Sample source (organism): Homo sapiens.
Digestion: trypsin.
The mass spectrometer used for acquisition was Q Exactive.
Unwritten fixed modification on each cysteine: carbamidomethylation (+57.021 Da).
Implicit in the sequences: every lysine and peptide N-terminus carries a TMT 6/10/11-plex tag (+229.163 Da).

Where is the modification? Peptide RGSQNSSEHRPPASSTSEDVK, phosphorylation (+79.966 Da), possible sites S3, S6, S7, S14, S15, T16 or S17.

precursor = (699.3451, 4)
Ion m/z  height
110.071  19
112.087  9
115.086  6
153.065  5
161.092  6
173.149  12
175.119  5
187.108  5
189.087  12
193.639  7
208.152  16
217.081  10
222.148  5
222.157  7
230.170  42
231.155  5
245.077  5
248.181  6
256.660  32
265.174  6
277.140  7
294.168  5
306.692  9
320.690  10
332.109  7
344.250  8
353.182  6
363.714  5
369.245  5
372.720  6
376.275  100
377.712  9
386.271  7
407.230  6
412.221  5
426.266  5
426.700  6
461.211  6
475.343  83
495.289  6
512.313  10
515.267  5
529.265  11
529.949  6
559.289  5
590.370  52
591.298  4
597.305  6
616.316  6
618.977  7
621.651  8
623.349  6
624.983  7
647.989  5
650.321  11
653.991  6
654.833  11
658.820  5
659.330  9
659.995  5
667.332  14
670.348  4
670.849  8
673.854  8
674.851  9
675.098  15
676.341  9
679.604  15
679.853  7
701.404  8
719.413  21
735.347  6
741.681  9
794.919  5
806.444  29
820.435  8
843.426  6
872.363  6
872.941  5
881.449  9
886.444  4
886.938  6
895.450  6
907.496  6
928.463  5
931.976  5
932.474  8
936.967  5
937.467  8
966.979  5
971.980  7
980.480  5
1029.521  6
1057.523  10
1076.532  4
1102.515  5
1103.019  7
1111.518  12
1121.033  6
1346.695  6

Fits S3, not S6: b5²⁺ at 426.700 and y16²⁺ at 971.980. Fits S3, not S7: b5²⁺ at 426.700 and y16²⁺ at 971.980. For y11²⁺ at 673.854, y13²⁺ at 820.435 and y16²⁺ at 971.980, S3 gives a match and placement on S14 gives none. S3 is the site: RGS(+79.97)QNSSEHRPPASSTSEDVK.

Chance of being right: 0.99
Assignments: {"immonium H": 110.071, "immonium R-NH3": 112.087, "internal-ST-CO": 161.092, "internal-ST": 189.087, "b1²⁺": 193.639, "internal-SE": 217.081, "b2²⁺": 222.148, "intact tag": 230.170, "internal-ED": 245.077, "b3-H3PO4²⁺": 256.660, "internal-HR": 294.168, "b4-H3PO4²⁺": 320.690, "internal-SED": 332.109, "internal-PPAS": 353.182, "y1": 376.275, "b5-H3PO4²⁺": 377.712, "b1": 386.271, "b2-NH3": 426.266, "b5²⁺": 426.700, "b6-H2O²⁺": 461.211, "y2": 475.343, "b3-H3PO4": 512.313, "b8-H3PO4²⁺": 529.265, "y3": 590.370, "y10-H2O²⁺": 616.316, "y11²⁺": 673.854, "precursor-H3PO4⁴⁺": 674.851, "precursor-H3PO4⁴⁺ isotope": 675.098, "y4-H2O": 701.404, "y4": 719.413, "y5": 806.444, "y13²⁺": 820.435, "b15-H3PO4²⁺": 895.450, "y6": 907.496, "y15²⁺": 928.463, "y16²⁺": 971.980, "b8-H3PO4": 1057.523, "b19-H3PO4²⁺": 1111.518, "y11": 1346.695}